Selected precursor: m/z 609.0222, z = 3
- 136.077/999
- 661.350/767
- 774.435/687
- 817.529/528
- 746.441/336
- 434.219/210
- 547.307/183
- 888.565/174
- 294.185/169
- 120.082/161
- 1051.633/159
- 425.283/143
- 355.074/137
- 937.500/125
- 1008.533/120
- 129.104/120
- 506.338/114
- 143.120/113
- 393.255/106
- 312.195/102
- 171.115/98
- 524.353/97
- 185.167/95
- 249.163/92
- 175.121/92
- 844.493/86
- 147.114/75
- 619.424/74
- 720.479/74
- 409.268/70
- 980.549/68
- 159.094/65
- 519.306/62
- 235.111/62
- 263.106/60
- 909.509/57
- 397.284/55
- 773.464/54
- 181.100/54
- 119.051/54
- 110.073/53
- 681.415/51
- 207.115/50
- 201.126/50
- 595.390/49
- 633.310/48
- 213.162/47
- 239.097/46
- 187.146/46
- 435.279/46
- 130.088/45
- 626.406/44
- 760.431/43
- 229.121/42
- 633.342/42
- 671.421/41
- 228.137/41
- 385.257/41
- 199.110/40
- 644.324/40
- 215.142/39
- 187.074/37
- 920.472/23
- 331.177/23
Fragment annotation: 147.11 (y1 +K); 294.19 (y2 +F); 393.26 (y3 +V); 506.34 (y4 +L); 619.42 (y5 +L); 720.48 (y6 +T); 817.53 (y7 +P); 409.27 (y7 2+); 888.57 (y8 +A); 1051.63 (y9 +Y); 434.22 (b3 +RYN); 547.31 (b4 +I); 661.35 (b5 +N); 331.18 (b5 2+); 774.44 (b6 +I); 937.50 (b7 +Y); 1008.53 (b8 +A); 129.10 (y1-H2O); 130.09 (y1-NH3); 644.32 (b5-NH3); 920.47 (b7-NH3); 519.31 (a4); 746.44 (a6); 909.51 (a7); 980.55 (a8); 171.12 (internal-PT-CO); 181.10 (internal-PT-H2O); 185.17 (internal-LV-CO); 187.15 (internal-TL-CO); 199.11 (internal-PT); 207.12 (internal-YA-CO); 213.16 (internal-LV); 215.14 (internal-TL); 228.14 (internal-NI); 235.11 (internal-YA); 312.20 (internal-PTL); 425.28 (internal-PTLL); 524.35 (internal-PTLLV); 671.42 (internal-PTLLVF); 120.08 (Imm-F); 136.08 (Imm-Y)
Putative peptide: RYNINIYAPTLLVFK
Probability: 99%
Molecular formula: C88H137N21O21
Mass error: +8.2 ppm
Matched intensity: 82%
Cleavages seen: 12 of 14
Neutral mass: 1824.045 Da
Stretches of unproven order: R1-N3

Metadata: Sample organism: Homo sapiens. Protein digestion was performed with trypsin. Fragmentation mode: HCD.